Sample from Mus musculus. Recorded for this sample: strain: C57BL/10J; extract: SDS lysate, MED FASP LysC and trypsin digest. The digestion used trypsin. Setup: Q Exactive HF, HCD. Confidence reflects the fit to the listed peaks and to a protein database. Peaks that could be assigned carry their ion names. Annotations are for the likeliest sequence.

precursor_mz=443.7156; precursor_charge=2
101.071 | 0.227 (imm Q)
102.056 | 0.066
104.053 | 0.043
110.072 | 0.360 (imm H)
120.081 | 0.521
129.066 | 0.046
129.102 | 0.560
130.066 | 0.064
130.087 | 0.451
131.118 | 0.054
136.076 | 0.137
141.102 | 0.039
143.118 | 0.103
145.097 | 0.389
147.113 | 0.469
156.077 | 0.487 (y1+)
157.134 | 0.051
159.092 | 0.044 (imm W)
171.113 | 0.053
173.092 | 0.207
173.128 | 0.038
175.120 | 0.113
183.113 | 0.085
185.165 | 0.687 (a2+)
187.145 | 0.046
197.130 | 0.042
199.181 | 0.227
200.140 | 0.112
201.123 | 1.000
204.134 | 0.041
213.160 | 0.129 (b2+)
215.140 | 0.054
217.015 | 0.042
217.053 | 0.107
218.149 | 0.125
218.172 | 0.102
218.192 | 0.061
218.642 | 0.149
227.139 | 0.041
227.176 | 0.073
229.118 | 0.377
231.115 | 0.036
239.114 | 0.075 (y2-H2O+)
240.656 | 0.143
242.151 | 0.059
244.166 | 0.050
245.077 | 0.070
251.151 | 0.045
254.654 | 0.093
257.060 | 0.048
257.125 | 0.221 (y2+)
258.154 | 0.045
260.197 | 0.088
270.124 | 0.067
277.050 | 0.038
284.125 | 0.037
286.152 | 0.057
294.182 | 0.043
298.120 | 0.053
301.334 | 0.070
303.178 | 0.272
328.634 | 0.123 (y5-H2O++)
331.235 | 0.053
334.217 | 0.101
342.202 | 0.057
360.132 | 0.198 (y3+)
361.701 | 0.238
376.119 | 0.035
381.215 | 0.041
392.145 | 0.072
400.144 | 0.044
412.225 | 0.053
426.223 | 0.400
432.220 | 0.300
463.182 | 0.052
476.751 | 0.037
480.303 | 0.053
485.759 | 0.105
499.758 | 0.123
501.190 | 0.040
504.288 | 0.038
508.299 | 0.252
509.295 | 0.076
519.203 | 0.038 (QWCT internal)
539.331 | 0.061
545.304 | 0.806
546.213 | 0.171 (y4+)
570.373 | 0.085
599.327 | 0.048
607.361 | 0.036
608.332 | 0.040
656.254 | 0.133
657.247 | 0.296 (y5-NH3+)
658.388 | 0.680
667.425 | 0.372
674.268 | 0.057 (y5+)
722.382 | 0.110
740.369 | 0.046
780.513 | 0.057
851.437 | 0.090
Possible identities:
1) VIQWCTH	0.70
2) something else	0.30
Observed mass: 885.417 Da